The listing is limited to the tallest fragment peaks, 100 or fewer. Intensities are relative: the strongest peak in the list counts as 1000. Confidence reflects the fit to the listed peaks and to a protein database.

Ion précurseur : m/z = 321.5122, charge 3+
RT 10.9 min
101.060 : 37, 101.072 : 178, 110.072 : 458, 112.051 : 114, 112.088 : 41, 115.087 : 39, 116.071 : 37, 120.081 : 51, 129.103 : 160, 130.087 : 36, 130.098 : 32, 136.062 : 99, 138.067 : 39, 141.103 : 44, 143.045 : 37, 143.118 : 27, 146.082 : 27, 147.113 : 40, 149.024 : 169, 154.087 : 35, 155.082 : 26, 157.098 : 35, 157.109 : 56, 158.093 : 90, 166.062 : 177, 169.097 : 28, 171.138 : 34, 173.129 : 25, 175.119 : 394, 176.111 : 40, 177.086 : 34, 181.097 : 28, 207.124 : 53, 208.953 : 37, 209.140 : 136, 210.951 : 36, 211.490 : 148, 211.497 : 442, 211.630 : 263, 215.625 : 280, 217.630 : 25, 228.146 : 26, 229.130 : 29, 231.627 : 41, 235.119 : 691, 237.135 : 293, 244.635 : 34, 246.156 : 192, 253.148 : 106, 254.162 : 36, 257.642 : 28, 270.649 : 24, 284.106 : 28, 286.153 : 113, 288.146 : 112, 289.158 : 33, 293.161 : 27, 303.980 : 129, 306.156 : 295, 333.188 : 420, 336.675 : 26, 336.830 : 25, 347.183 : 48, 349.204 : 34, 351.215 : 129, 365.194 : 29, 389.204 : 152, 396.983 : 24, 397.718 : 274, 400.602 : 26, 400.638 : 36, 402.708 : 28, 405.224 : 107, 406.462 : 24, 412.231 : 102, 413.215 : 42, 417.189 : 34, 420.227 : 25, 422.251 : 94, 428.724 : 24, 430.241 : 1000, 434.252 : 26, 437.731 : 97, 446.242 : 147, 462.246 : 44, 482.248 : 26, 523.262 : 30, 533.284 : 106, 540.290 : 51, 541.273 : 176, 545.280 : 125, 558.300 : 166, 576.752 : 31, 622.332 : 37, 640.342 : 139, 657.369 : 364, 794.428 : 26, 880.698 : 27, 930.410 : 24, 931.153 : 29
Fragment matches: Q immonium 101.072; H immonium 110.072; R-NH3 immonium 112.088; a2 141.103; y1-H2O 157.109; y1-NH3 158.093; b2 169.097; y1 175.119; internal-PH-CO 207.124; internal-HV-CO 209.140; y4^2+ 215.625; y2-H2O 228.146; y2-NH3 229.130; internal-PH 235.119; internal-HV 237.135; y2 246.156; y5-H2O^2+ 270.649; b3-H2O 288.146; b3 306.156; y3 333.188; internal-HVQ 365.194; y7-NH3^2+ 389.204; y7^2+ 397.718; b4 405.224; y4-H2O 412.231; y4-NH3 413.215; y4 430.241; y8-NH3^2+ 437.731; y8^2+ 446.242; internal-PHVQ 462.246; b5 533.284; y5-H2O 540.290; y5-NH3 541.273; y5 558.300; y6-NH3 640.342; y6 657.369; y7 794.428
Interpretation: APHVQPSAR
Match probability: 0.99
Elemental formula: C41H67N15O12; Calculated monoisotopic mass: 961.5094 Da; Matched intensity: 64%; Bonds covered: 8 of 8; Residues whose order the peaks leave open: none

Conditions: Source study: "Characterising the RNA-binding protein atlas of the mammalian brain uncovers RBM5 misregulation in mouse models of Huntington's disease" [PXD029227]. The sample is from Mus musculus. The sample: material: brain hemisphere dissociated cells; genotype: wild type (R6/2 littermate); treatment: UV cross-linked (254 nm); extract: oligo(dT) pull-down of RNA-bound peptides; method: Q Exactive HF, C18 nanoLC, DDA. The digest was prepared with trypsin. Fragmented using HCD.